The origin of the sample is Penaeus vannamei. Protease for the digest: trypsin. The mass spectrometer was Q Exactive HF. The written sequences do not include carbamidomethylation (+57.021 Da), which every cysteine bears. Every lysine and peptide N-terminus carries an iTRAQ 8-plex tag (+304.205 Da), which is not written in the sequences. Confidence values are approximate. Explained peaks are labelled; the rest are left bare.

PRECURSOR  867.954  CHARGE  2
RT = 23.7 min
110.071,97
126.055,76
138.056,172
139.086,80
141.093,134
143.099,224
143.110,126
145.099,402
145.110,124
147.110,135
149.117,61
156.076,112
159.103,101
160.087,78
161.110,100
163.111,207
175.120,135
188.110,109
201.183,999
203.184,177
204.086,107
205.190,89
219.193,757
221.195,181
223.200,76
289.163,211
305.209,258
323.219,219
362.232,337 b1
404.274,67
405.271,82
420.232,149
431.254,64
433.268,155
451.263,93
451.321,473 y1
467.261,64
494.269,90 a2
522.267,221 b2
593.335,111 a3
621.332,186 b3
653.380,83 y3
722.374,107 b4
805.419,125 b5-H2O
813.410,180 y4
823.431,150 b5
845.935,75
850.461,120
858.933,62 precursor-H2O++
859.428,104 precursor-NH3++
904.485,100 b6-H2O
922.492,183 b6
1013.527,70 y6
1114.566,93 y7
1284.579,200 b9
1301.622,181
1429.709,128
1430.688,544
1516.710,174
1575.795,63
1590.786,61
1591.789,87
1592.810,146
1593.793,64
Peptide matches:
  GCVTTVCSDK: very high
Chemical formula: C57[13C]14H123N19[15N]2O24S2
Monoisotopic mass: 1733.8902 Da
Intensity explained: 27%
Cleavages seen: 8 of 9
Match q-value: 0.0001
Organism: Penaeus vannamei
Precursor neutral mass: 1733.893 Da
Specificity: one end was not made by the enzyme
Order taken from the database: S8-D9